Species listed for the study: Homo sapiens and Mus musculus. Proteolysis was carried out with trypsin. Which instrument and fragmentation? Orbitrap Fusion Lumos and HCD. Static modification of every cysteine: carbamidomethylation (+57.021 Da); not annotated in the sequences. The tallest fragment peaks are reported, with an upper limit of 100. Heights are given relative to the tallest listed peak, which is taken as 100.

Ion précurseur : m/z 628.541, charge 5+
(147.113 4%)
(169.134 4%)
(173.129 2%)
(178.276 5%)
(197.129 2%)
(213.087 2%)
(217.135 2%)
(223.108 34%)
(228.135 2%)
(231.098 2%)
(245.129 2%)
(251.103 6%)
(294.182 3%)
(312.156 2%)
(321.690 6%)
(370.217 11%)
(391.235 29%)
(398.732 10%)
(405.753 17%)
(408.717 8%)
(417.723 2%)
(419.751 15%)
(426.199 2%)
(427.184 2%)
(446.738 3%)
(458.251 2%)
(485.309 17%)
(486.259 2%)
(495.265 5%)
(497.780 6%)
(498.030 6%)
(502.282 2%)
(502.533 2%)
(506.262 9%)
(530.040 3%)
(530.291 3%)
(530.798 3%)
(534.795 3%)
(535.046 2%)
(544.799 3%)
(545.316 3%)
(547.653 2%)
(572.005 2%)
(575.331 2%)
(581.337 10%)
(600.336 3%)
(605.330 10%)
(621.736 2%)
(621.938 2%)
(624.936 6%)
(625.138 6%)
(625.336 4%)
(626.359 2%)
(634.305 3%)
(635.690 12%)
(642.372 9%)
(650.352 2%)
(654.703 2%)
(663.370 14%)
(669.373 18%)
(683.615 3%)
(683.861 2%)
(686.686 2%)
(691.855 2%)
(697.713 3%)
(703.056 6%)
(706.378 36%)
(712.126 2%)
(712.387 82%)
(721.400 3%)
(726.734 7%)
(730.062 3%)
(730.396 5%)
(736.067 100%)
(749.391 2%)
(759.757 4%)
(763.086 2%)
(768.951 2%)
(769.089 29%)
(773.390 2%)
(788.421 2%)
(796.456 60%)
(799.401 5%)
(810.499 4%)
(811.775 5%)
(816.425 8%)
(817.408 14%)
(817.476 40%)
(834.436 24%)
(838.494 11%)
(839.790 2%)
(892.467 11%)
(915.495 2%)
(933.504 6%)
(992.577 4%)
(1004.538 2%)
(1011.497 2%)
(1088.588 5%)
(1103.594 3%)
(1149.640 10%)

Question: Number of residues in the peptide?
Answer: The peptide has 27 residues.

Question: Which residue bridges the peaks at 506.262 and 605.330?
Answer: The difference is 99.068, which corresponds to valine (V), residue mass 99.068.

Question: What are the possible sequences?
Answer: {"RVALHQGRPREIINTYTEAVQTVDPFK": "high, 99%"}

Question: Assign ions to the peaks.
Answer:
* 147.113 = y1
* 213.087 = DP internal
* 217.135 = PF-CO internal
* 228.135 = IN internal
* 231.098 = TE internal
* 245.129 = PF internal
* 294.182 = y2
* 312.156 = VDP internal
* 391.235 = y3
* 408.717 = y7-H2O 2+
* 417.723 = y7 2+
* 458.251 = y8-H2O 2+
* 506.262 = y4
* 547.653 = b14 3+
* 581.337 = b15 3+
* 605.330 = y5
* 624.936 = prec-H2O 5+
* 625.138 = prec-NH3 5+
* 625.336 = prec-NH3 5+ 13C
* 635.690 = b16 3+
* 669.373 = b17 3+
* 706.378 = y6
* 712.387 = b18 3+
* 736.067 = b19 3+
* 769.089 = b20 3+
* 811.775 = b21 3+
* 816.425 = y7-H2O
* 817.408 = y7-NH3
* 834.436 = y7
* 915.495 = y8-H2O
* 933.504 = y8
* 1004.538 = y9
* 1103.594 = b19 2+
Likely interfering peptide: SYPFRIQPVPVDPQIK (3+), giving b2 251.103, y4 485.309, y5 600.336, y7 796.456, b7 892.467, y9 992.577, b9 1088.588